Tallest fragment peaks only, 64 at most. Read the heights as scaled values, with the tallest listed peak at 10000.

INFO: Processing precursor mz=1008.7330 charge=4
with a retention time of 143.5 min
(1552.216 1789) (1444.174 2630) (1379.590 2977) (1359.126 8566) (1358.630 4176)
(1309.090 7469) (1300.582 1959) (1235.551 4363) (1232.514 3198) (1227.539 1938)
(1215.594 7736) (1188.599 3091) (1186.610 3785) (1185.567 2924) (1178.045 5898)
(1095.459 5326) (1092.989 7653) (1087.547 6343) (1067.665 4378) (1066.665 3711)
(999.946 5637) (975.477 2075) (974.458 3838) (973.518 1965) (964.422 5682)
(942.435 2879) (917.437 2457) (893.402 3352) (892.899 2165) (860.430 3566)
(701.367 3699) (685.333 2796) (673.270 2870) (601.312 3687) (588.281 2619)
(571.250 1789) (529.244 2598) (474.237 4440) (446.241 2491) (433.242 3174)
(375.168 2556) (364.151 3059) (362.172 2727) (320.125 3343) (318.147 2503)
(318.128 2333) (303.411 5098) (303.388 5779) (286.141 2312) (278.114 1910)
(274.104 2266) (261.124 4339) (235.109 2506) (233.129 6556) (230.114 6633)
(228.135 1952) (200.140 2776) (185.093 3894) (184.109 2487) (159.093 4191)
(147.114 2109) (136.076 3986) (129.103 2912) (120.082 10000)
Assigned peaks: 147.114 [y1+ +K] | 433.242 [y4+ +NTA] | 964.422 [y9+] | 1095.459 [y10+ +M] | 1232.514 [y11+ +H] | 1379.590 [y12+ +F] | 892.899 [y15++ +YNK] | 942.435 [y16++ +V] | 999.946 [y17++ +D] | 1092.989 [y18++ +W] | 1178.045 [y20++ +GL] | 1235.551 [y21++ +D] | 1309.090 [y22++ +F] | 1358.630 [y23++ +V] | 230.114 [b3+ +GAT] | 129.103 [y1-H2O+] | 200.140 [y2-H2O+] | 1300.582 [y22-NH3++] | 529.244 [b6-H2O+] | 685.333 [b8-H2O+] | 1185.567 [b13-H2O+] | 228.135 [NL internal] | 233.129 [PY-CO internal] | 261.124 [PY internal] | 274.104 [TDG internal] | 278.114 [YN internal] | 286.141 [DGI internal] | 318.147 [PYG internal] | 320.125 [FDG internal] | 362.172 [TPY internal] | 375.168 [PYGG internal] | 474.237 [PYGGV internal] | 588.281 [PYGGVN internal] | 120.082 [F immonium] | 136.076 [Y immonium] | 159.093 [W immonium] | 893.402 [y15++ iso1] | 1359.126 [y23++ iso1]
Assignment: GATPYGGVNLTDGIVFDGLWDVYNKFHMGNC(cam)AENTAK (90%)
Modified residues: carbamidomethylation on C31 | Elemental formula: C179H263N47O56S2 | Theoretical neutral mass: 4030.8618 Da | Explained intensity: 63% | Cleavages seen: 15 of 36 | From protein: Acetyl-CoA acetyltransferase 1, isoform A (Acat1, Q9W3N9) | Protein positions: 149-185 | Taxon: Drosophila melanogaster | Precursor neutral mass: 4030.903 Da

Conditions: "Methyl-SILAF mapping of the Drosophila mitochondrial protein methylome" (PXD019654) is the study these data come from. The biological source of the sample is Drosophila melanogaster. Peptides were produced with trypsin as the protease. Tandem mass spectra were obtained by HCD.